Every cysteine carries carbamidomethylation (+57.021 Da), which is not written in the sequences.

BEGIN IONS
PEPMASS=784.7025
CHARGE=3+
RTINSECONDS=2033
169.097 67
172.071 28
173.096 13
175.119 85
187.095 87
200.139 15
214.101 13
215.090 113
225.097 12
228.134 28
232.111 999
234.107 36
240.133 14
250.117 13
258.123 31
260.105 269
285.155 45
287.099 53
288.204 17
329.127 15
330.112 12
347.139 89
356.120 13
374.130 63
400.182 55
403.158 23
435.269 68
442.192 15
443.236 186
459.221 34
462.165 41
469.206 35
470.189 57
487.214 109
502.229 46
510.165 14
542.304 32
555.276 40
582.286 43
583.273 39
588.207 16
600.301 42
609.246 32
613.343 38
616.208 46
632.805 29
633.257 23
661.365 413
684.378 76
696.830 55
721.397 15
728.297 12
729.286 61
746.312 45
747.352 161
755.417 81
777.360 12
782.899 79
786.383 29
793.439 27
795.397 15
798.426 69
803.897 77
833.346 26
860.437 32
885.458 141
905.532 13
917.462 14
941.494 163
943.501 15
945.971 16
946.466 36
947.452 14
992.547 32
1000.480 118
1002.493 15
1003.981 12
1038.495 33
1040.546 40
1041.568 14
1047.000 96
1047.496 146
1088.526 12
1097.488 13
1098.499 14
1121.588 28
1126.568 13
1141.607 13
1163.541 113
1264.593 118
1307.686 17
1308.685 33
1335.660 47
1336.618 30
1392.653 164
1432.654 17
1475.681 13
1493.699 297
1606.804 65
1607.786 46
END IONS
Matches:
  CVSDGNLITGATYDSHPEFIR (99%)
Modifications: only the fixed ones
Bond coverage: 17 of 20
Measured neutral mass: 2351.086 Da
Fragment assignments: 175.119: y1, 288.204: y2, 435.269: y3, 661.365: y5, 798.426: y6, 885.458: y7, 443.236: y7^2, 1000.480: y8, 1163.541: y9, 1264.593: y10, 632.805: y10^2, 1392.653: y12, 696.830: y12^2, 1493.699: y13, 747.352: y13^2, 803.897: y14^2, 860.437: y15^2, 917.462: y16^2, 945.971: y17^2, 1047.000: y19^2, 260.105: b2, 347.139: b3, 462.165: b4, 746.312: b7, 1475.681: y13-H2O, 1038.495: y19-NH3^2, 329.127: b3-H2O, 616.208: b6-NH3, 728.297: b7-H2O, 729.286: b7-NH3, 232.111: a2, 172.071: internal GN, 200.139: internal NL-CO, 225.097: internal SH, 228.134: internal NL, 285.155: internal GNL, 287.099: internal DGN, 374.130: internal SDGN, 400.182: internal DGNL, 1047.496: y19^2 iso1

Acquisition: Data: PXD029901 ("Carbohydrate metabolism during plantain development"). The sample is from Musa AAB Group. Recorded for this sample: material: fruit pulp; extract: phenol extraction, ammonium acetate precipitation, tryptic digest. Protein cleavage by trypsin. Tandem mass spectra were obtained on Q Exactive.